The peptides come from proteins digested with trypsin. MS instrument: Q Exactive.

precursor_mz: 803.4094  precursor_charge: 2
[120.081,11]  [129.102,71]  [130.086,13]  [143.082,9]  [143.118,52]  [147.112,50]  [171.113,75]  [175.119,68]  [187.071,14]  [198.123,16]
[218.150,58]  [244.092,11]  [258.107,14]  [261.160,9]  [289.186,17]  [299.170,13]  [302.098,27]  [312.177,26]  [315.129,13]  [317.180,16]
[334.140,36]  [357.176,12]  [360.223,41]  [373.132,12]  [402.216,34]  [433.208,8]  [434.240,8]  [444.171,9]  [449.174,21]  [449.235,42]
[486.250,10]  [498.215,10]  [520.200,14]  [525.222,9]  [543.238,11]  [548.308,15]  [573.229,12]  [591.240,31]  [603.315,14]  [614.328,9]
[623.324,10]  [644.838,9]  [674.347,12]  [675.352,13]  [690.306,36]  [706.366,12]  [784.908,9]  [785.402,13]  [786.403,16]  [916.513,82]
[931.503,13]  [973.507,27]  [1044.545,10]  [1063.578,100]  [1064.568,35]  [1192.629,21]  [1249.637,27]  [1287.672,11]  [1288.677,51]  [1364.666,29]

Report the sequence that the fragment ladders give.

Since the precursor at m/z 803.4094 has charge 2+, its neutral mass is 1604.804 Da.

The y series is read from the C-terminus and starts from water plus a proton (19.018):
y1 175.119: +156.101 = R
y2 312.177: +137.058 = H
y3 449.235: +137.058 = H
y4 548.308: +99.073 = V
y6 706.366: +158.058 = a gap that may be A + S, or G + T (this step gives no order)
y8 916.513: +210.147 = a gap that may be L/I + P (this step gives no order)
y9 1063.578: +147.065 = F
y10 1192.629: +129.051 = E
y11 1249.637: +57.008 = G
y12 1364.666: +115.029 = D
Last y -> MH+ (whole peptide): 241.15 = a gap that may be L/I + Q (this step gives no order)

Here is the b series, read from the N-terminus and starting from a proton (1.007):
b2 171.113: +170.106 = a gap that may be A + V, or G + L/I (this step gives no order)
b(n) 357.176: +186.063 = a gap that may be W, or A + D, or E + G (this step gives no order)
b(n) 543.238: +186.062 = a gap that may be W, or A + D, or E + G (this step gives no order)
b(n) 690.306: +147.068 = F

Between the cleavages of b 171.113 and y 1364.666, by the precursor mass: 71.04 = A

Partial sequence: <170.106>ADGEF<210.147><158.058>VHHR.

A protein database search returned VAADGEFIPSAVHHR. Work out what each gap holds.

- VA: calculated 170.106, observed 170.106
- IP: calculated 210.137, observed 210.147
- SA: calculated 158.069, observed 158.058
The whole peptide comes to 1604.806 Da, against 1604.804 measured.

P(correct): 99%
Identified fragments: 1063.578 y9, 916.513 y8, 171.113 b2, 175.119 y1, 143.118 a2, 449.235 y3, 690.306 b7, 334.140 int. GEF, 402.216 y7 2+, 1364.666 y12, 1249.637 y11, 302.098 int. DGE, 312.177 y2, 1192.629 y10, 786.403 y7-NH3, 548.308 y4, 258.107 int. AAD, 187.071 int. AD, 315.129 int. AADG, 357.176 b4, 373.132 int. ADGE, 706.366 y6, 120.081 immonium F, 543.238 b6, 244.092 int. ADG, 525.222 b6-H2O, 261.160 int. FI, 143.082 int. AA
Apparently also in the isolation window: KSTPFAAQVAAGDAAAK [z=2] - 147.112 y1, 218.150 y2, 289.186 y3, 317.180 b3, 360.223 y4, 674.347 y8, 1287.672 y14